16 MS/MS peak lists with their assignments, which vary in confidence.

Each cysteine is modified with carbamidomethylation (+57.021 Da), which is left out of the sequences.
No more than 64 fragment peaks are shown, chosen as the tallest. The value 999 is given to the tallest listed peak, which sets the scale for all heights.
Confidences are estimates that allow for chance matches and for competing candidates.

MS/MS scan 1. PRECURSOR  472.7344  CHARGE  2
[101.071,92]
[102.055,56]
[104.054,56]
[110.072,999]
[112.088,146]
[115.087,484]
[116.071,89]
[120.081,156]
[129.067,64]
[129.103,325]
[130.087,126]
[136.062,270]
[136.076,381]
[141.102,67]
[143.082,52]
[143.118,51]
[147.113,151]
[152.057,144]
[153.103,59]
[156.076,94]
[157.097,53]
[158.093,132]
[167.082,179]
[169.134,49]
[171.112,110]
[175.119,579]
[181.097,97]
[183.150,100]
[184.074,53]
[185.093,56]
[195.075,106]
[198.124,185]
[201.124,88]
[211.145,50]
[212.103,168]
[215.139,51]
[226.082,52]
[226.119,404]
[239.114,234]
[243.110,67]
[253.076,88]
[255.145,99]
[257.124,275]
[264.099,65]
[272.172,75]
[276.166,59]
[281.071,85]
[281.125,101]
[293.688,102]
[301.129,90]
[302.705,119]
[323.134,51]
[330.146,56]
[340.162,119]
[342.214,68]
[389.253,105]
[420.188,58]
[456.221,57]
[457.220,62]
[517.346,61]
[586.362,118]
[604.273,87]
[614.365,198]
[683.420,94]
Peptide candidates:
#1 YPS[Phospho]KITR | 99%
PTMs: phosphorylation on S3
Precursor error: +1.5 ppm
Bonds covered: 4 of 6
Fragment assignments: 175.119 is y1+ +R | 276.166 is y2+ +T | 389.253 is y3+ +I | 517.346 is y4+ +K | 158.093 is y1-NH3+ | 586.362 is y5-H3PO4+ | 293.688 is y5-H3PO4++ | 683.420 is y6-H3PO4+ | 342.214 is y6-H3PO4++ | 243.110 is b2-H2O+ | 330.146 is b3-H3PO4+ | 112.088 is R-NH3 immonium | 136.076 is Y immonium

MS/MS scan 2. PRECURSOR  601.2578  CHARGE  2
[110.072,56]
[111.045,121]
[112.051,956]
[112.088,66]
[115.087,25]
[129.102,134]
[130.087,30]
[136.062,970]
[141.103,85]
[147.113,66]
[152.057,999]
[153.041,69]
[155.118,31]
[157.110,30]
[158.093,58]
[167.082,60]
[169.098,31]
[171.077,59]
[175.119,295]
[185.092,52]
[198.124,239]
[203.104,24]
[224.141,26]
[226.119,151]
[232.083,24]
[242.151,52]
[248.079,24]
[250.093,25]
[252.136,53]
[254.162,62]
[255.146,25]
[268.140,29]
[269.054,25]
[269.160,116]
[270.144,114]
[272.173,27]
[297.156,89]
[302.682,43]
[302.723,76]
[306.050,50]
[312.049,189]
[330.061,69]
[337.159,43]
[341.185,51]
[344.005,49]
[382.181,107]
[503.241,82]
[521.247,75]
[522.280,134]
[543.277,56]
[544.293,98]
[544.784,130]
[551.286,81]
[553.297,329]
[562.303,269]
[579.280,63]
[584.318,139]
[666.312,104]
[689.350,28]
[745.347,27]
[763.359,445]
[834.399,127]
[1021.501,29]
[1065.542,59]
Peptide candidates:
#1 TS[Phospho]VAPSSTTDR | 85%
#2 T[Phospho]SVAPSSTTDR | 15%
Positional isomers that this scan does not fully resolve.
PTMs: phosphorylation on S2
Precursor error: -1.1 ppm
Bonds covered: 6 of 10
Fragment assignments for the first candidate: 175.119 is y1+ +R | 579.280 is y5+ | 666.312 is y6+ +S | 763.359 is y7+ +P | 382.181 is y7++ | 834.399 is y8+ +A | 269.054 is b2+ +TS[Phospho] | 157.110 is y1-H2O+ | 158.093 is y1-NH3+ | 745.347 is y7-H2O+ | 171.077 is b2-H3PO4+ | 270.144 is b3-H3PO4+ | 341.185 is b4-H3PO4+ | 112.088 is R-NH3 immonium

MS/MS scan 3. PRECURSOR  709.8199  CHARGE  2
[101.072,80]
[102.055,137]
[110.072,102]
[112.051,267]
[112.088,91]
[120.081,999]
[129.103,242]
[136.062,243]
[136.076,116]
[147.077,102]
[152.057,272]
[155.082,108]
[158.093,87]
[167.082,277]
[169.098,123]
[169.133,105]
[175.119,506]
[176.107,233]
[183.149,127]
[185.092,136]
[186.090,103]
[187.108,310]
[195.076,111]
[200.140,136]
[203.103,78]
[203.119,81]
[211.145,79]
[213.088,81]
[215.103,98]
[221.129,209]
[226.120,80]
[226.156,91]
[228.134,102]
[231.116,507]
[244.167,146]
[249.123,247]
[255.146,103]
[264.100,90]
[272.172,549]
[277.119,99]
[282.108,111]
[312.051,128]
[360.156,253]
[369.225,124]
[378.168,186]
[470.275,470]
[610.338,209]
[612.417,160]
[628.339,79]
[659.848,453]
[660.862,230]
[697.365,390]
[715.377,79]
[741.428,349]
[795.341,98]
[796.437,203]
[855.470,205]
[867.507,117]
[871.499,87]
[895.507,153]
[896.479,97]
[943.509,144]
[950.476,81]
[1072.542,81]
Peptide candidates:
#1 FTEFVS[Phospho]GTPTPR | 65%
#2 FTEFVSGT[Phospho]PTPR | 30%
Positional isomers that this scan does not fully resolve.
Fragment assignments for the first candidate: 175.119 is y1+ +R | 272.172 is y2+ +P | 470.275 is y4+ +PT | 628.339 is y6+ +GT | 795.341 is y7+ +S[Phospho] | 249.123 is b2+ +FT | 378.168 is b3+ +E | 158.093 is y1-NH3+ | 255.146 is y2-NH3+ | 610.338 is y6-H2O+ | 697.365 is y7-H3PO4+ | 796.437 is y8-H3PO4+ | 943.509 is y9-H3PO4+ | 1072.542 is y10-H3PO4+ | 231.116 is b2-H2O+ | 360.156 is b3-H2O+ | 221.129 is a2+ | 277.119 is int. EF | 102.055 is E immonium | 112.088 is R-NH3 immonium | 120.081 is F immonium

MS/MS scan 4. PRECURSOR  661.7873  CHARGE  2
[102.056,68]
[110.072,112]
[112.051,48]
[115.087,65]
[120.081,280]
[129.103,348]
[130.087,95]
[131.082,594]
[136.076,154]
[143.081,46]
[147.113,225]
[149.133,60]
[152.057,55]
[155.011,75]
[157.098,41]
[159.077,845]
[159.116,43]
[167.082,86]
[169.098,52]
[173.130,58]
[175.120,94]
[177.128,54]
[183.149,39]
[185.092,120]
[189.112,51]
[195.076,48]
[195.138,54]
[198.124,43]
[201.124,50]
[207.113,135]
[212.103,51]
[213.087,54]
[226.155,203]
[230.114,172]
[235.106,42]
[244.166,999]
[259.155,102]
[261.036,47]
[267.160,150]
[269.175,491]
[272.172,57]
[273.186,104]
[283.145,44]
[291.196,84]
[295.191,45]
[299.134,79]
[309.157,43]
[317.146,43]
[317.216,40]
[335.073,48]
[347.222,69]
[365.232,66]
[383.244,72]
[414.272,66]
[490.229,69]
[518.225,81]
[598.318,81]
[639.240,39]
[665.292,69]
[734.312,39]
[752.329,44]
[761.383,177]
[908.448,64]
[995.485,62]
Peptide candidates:
#1 SAASFYS[Phospho]DGIPK | 99%
PTMs: phosphorylation on S7
Precursor error: +0.7 ppm
Bonds covered: 6 of 11
Fragment assignments: 147.113 is y1+ +K | 244.166 is y2+ +P | 414.272 is y4+ +GI | 159.077 is b2+ +SA | 230.114 is b3+ +A | 317.146 is b4+ +S | 129.103 is y1-H2O+ | 130.087 is y1-NH3+ | 226.155 is y2-H2O+ | 598.318 is y6-H3PO4+ | 761.383 is y7-H3PO4+ | 908.448 is y8-H3PO4+ | 995.485 is y9-H3PO4+ | 212.103 is b3-H2O+ | 299.134 is b4-H2O+ | 131.082 is a2+ | 115.087 is int. AA-CO | 143.081 is int. AA | 207.113 is int. SF-CO | 235.106 is int. SF | 120.081 is F immonium | 136.076 is Y immonium

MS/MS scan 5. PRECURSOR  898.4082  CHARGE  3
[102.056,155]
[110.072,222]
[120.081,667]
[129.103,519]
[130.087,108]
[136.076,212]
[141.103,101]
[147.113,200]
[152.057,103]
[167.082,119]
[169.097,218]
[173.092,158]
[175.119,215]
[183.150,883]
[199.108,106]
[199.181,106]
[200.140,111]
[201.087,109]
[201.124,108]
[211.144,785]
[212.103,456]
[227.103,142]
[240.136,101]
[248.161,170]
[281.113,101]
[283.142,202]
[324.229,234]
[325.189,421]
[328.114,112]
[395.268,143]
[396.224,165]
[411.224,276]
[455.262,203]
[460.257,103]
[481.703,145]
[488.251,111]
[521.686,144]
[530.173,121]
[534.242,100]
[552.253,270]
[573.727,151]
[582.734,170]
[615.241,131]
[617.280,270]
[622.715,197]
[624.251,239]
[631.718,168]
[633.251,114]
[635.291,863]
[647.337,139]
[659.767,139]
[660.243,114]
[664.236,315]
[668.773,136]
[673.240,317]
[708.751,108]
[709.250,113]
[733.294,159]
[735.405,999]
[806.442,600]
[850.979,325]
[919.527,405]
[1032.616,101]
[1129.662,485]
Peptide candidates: unassigned

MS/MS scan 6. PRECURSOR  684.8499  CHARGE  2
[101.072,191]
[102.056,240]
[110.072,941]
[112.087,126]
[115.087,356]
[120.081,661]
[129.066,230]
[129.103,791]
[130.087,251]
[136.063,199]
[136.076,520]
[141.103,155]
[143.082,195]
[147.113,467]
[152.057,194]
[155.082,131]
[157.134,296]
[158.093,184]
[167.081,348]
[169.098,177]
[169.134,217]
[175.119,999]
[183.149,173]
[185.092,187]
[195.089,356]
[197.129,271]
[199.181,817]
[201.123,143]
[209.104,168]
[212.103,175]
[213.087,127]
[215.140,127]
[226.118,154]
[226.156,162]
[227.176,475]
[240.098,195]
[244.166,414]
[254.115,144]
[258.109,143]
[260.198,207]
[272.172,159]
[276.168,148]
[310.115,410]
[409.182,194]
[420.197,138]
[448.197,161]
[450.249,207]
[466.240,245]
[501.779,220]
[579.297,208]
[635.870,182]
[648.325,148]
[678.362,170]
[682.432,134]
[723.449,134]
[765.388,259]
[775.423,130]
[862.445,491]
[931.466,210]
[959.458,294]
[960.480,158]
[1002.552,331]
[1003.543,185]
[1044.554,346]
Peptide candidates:
#1 LLLS[Phospho]PSVEFQR | 99%
PTMs: phosphorylation on S4
Precursor error: +0.2 ppm
Bonds covered: 7 of 10
Fragment assignments: 175.119 is y1+ +R | 450.249 is y3+ +FQ | 579.297 is y4+ +E | 678.362 is y5+ +V | 765.388 is y6+ +S | 862.445 is y7+ +P | 227.176 is b2+ +LL | 158.093 is y1-NH3+ | 931.466 is y8-H3PO4+ | 466.240 is y8-H3PO4++ | 1044.554 is y9-H3PO4+ | 199.181 is a2+ | 635.870 is p-H3PO4++ | 101.072 is Q immonium | 102.056 is E immonium | 112.087 is R-NH3 immonium | 120.081 is F immonium

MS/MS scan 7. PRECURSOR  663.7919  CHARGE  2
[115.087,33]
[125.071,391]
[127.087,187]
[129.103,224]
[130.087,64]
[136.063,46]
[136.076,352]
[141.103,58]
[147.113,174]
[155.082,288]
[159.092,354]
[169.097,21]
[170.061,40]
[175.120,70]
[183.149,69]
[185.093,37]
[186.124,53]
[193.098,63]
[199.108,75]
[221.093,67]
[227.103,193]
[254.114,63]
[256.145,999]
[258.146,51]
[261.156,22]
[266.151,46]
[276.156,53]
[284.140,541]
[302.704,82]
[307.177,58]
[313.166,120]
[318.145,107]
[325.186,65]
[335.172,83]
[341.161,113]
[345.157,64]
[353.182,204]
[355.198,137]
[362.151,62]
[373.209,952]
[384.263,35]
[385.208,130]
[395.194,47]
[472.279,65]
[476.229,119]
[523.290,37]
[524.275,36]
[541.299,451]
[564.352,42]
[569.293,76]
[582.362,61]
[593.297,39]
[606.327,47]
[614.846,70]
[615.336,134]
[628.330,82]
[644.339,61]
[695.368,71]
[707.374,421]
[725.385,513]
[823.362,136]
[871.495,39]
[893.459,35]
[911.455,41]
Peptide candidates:
#1 YGPWPSS[Phospho]VPEK | 80%
#2 YGPWPS[Phospho]SVPEK | 20%
Positional isomers that this scan does not fully resolve.
Fragment assignments for the first candidate: 147.113 is y1+ +K | 276.156 is y2+ +E | 373.209 is y3+ +P | 472.279 is y4+ +V | 823.362 is y7+ +PSS[Phospho] | 221.093 is b2+ +YG | 318.145 is b3+ +P | 129.103 is y1-H2O+ | 130.087 is y1-NH3+ | 258.146 is y2-H2O+ | 355.198 is y3-H2O+ | 541.299 is y5-H3PO4+ | 628.330 is y6-H3PO4+ | 725.385 is y7-H3PO4+ | 193.098 is a2+ | 341.161 is int. GPW | 136.076 is Y immonium | 159.092 is W immonium

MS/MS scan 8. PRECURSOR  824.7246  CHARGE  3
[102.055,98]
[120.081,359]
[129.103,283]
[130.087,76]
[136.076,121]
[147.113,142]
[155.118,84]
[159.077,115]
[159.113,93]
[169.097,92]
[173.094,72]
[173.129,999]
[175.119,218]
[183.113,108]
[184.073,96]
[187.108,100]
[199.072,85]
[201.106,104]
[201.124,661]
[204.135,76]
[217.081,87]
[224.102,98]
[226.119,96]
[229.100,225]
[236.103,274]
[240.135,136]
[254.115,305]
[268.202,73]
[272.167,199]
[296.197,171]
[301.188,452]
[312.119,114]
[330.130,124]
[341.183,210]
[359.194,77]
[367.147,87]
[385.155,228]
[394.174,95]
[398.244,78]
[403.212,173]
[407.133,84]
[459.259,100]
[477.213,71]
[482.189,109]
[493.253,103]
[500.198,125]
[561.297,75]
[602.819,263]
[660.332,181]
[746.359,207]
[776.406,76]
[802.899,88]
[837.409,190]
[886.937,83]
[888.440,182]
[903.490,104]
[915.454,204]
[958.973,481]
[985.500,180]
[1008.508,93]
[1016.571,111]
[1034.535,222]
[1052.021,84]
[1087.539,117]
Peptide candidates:
#1 SIASVSGVS[Phospho]IGDDSLVESSSSRPR | 99%
PTMs: phosphorylation on S9
Precursor error: -0.9 ppm
Bonds covered: 8 of 23
Fragment assignments: 175.119 is y1+ +R | 776.406 is y7+ | 602.819 is y11++ | 660.332 is y12++ +D | 746.359 is y14++ +GD | 802.899 is y15++ +I | 201.124 is b2+ +SI | 359.194 is b4+ +AS | 837.409 is y16-H3PO4++ | 886.937 is y17-H3PO4++ | 915.454 is y18-H3PO4++ | 958.973 is y19-H3PO4++ | 1008.508 is y20-H3PO4++ | 1087.539 is y22-H3PO4++ | 183.113 is b2-H2O+ | 341.183 is b4-H2O+ | 1052.021 is b22-H3PO4++ | 173.129 is a2+ | 159.077 is int. AS | 159.113 is int. SV-CO | 169.097 is int. SV-H2O | 187.108 is int. SV | 199.072 is int. ES-H2O | 217.081 is int. ES | 102.055 is E immonium

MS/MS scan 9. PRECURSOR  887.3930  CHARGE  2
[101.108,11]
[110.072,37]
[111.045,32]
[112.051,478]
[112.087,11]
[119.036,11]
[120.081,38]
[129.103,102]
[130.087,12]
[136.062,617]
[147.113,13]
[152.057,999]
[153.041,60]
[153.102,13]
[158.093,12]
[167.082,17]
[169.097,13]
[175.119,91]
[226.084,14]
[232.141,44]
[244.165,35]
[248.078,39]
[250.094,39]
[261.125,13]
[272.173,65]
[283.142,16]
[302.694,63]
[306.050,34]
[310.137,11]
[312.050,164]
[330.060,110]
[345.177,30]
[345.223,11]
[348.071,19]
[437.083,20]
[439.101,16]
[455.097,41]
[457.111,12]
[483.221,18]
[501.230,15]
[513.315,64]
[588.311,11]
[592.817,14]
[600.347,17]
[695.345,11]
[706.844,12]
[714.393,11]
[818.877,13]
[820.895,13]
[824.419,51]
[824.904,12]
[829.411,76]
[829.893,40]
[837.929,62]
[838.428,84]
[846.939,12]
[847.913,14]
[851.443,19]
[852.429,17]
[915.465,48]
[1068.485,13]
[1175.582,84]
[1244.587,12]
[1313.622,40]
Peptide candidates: no peptide assigned

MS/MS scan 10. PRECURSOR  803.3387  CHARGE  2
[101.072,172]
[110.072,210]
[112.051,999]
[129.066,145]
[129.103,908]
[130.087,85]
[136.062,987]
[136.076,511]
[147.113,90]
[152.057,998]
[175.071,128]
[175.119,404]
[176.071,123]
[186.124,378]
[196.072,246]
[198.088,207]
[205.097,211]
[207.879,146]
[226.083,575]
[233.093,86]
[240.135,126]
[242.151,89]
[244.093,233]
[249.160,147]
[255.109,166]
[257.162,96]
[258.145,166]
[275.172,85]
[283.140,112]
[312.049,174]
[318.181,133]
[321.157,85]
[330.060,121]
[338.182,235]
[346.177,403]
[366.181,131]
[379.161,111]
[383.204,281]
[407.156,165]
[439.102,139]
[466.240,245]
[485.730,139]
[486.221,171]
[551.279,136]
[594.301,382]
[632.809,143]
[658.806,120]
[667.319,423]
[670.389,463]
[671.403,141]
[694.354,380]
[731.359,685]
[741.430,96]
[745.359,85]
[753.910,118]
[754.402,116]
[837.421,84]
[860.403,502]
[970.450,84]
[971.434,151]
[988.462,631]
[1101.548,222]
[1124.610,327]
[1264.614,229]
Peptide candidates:
#1 SSS[Phospho]YLQEHQQYR | 98%
PTMs: phosphorylation on S3
Precursor error: +0.5 ppm
Bonds covered: 10 of 11
Fragment assignments: 175.119 is y1+ +R | 338.182 is y2+ +Y | 466.240 is y3+ +Q | 594.301 is y4+ +Q | 731.359 is y5+ +H | 860.403 is y6+ +E | 988.462 is y7+ +Q | 1101.548 is y8+ +L | 551.279 is y8++ | 1264.614 is y9+ +Y | 632.809 is y9++ | 175.071 is b2+ +SS | 321.157 is y2-NH3+ | 970.450 is y7-H2O+ | 971.434 is y7-NH3+ | 485.730 is y7-H2O++ | 486.221 is y7-NH3++ | 244.093 is b3-H3PO4+ | 407.156 is b4-H3PO4+ | 101.072 is Q immonium | 110.072 is H immonium | 136.076 is Y immonium

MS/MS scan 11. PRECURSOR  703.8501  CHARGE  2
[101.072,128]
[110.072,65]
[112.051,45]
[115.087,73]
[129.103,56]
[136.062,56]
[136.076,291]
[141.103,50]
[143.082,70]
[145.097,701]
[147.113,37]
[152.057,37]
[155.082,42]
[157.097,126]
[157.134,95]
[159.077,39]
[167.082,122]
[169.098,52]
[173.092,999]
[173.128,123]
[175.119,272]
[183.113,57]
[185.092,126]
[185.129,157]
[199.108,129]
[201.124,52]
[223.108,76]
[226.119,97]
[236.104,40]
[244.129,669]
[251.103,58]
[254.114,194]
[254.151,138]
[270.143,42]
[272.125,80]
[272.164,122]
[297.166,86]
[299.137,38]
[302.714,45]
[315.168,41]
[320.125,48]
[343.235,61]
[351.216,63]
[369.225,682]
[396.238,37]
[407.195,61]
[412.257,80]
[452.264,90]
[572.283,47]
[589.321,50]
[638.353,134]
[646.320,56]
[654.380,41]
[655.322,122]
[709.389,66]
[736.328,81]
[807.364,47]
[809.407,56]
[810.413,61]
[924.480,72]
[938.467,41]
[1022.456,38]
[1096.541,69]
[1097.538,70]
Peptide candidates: not identified

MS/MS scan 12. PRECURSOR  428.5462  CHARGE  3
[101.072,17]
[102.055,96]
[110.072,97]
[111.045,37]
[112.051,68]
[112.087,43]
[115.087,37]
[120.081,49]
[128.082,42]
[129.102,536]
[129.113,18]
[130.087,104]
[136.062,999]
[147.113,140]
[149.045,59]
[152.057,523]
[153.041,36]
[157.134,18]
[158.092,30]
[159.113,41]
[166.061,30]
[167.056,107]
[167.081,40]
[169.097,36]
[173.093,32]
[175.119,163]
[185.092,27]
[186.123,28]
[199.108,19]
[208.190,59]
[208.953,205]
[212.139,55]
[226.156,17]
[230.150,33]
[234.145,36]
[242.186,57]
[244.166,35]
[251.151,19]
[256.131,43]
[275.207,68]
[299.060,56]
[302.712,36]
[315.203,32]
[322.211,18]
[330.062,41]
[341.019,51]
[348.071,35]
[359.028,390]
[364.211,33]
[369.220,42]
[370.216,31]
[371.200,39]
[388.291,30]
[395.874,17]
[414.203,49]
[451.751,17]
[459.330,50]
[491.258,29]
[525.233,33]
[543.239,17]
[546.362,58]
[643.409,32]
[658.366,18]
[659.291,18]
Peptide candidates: none found

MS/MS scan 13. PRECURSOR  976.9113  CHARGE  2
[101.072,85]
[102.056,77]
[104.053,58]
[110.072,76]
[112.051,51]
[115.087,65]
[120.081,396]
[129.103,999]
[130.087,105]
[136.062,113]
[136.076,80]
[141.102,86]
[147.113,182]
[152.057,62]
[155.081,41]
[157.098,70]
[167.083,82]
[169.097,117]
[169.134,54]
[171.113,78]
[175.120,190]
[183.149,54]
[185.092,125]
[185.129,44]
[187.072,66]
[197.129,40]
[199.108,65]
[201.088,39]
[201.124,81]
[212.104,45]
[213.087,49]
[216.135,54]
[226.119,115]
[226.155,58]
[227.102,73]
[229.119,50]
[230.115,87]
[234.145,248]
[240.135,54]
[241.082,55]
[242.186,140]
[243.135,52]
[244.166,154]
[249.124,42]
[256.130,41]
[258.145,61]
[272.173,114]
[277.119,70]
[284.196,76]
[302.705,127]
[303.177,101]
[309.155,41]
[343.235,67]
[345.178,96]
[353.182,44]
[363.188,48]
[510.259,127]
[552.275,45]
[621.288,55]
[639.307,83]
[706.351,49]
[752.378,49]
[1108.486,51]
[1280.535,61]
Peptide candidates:
#1 LKTTMGDGDS[Phospho]DIEFESK | 95%
PTMs: phosphorylation on S10
Precursor error: -2.1 ppm
Bonds covered: 8 of 16
Fragment assignments: 147.113 is y1+ +K | 234.145 is y2+ +S | 363.188 is y3+ +E | 510.259 is y4+ +F | 639.307 is y5+ +E | 752.378 is y6+ +I | 242.186 is b2+ +LK | 343.235 is b3+ +T | 129.103 is y1-H2O+ | 130.087 is y1-NH3+ | 216.135 is y2-H2O+ | 345.178 is y3-H2O+ | 621.288 is y5-H2O+ | 1108.486 is y10-H3PO4+ | 1280.535 is y12-H3PO4+ | 102.056 is E immonium | 104.053 is M immonium | 120.081 is F immonium

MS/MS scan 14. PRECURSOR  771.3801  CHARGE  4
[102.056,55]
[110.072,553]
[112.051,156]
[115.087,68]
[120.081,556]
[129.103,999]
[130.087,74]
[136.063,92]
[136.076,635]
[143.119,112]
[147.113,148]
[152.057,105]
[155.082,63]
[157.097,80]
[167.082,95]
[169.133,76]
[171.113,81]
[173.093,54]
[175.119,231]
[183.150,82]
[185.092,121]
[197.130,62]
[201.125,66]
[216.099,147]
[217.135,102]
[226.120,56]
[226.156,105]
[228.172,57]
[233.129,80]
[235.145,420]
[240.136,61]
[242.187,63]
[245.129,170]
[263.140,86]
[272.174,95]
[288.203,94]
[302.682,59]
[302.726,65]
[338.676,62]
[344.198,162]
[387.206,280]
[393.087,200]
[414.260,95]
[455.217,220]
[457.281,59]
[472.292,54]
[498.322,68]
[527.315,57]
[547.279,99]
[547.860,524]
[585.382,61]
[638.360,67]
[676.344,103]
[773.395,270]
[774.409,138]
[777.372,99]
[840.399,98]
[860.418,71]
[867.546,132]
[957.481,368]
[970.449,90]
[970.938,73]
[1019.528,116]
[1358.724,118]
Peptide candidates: unidentified

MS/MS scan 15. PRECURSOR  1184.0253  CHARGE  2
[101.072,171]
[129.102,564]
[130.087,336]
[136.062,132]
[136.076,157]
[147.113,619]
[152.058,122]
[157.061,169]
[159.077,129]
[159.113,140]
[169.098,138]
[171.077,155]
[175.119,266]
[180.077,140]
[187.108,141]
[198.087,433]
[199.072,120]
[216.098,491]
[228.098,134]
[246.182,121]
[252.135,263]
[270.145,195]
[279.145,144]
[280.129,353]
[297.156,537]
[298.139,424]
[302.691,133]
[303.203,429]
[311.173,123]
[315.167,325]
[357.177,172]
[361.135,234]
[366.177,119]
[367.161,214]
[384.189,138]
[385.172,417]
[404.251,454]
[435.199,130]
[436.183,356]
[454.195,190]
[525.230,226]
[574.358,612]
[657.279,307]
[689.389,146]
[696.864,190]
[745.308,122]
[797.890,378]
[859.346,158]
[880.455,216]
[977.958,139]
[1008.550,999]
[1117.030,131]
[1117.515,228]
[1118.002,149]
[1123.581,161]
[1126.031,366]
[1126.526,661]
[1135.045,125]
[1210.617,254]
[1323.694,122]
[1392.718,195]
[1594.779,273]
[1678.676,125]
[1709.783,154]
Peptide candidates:
#1 QSVSSADSDS[Phospho]LSDYRDGLTGVK | 98%
PTMs: phosphorylation on S10
Precursor error: +3.6 ppm
Bonds covered: 12 of 21
Fragment assignments: 147.113 is y1+ +K | 246.182 is y2+ +V | 303.203 is y3+ +G | 404.251 is y4+ +T | 574.358 is y6+ +GL | 689.389 is y7+ +D | 1008.550 is y9+ +YR | 1123.581 is y10+ +D | 1210.617 is y11+ +S | 1323.694 is y12+ +L | 216.098 is b2+ +QS | 315.167 is b3+ +V | 1678.676 is b15+ | 129.102 is y1-H2O+ | 130.087 is y1-NH3+ | 1392.718 is y13-H3PO4+ | 696.864 is y13-H3PO4++ | 1594.779 is y15-H3PO4+ | 797.890 is y15-H3PO4++ | 977.958 is y19-H3PO4++ | 198.087 is b2-H2O+ | 199.072 is b2-NH3+ | 297.156 is b3-H2O+ | 298.139 is b3-NH3+ | 384.189 is b4-H2O+ | 385.172 is b4-NH3+ | 657.279 is b7-H2O+ | 745.308 is b8-NH3+ | 859.346 is b9-H2O+ | 101.072 is a1+ | 1135.045 is p-H3PO4++ | 159.077 is int. SA | 159.113 is int. SV-CO | 169.098 is int. SV-H2O | 187.108 is int. SV | 361.135 is int. SSAD | 435.199 is int. DYR | 136.076 is Y immonium

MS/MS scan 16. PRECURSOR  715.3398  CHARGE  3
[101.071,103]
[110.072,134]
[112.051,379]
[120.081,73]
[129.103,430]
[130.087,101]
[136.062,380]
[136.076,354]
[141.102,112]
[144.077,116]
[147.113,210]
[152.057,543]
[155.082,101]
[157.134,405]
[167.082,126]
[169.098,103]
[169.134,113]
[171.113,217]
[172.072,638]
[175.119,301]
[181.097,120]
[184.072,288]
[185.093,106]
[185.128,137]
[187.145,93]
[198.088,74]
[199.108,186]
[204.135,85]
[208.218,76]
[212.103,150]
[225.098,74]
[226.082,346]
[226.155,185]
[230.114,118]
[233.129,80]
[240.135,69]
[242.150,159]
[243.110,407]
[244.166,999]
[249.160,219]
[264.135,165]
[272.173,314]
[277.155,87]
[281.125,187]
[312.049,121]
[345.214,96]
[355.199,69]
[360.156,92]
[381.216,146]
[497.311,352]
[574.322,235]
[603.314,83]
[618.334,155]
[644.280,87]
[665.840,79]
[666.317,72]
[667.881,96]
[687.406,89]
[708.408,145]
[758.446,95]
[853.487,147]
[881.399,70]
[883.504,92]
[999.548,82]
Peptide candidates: unidentified

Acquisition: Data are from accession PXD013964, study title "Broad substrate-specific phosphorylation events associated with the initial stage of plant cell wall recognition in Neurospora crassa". The specimen is from Neurospora crassa. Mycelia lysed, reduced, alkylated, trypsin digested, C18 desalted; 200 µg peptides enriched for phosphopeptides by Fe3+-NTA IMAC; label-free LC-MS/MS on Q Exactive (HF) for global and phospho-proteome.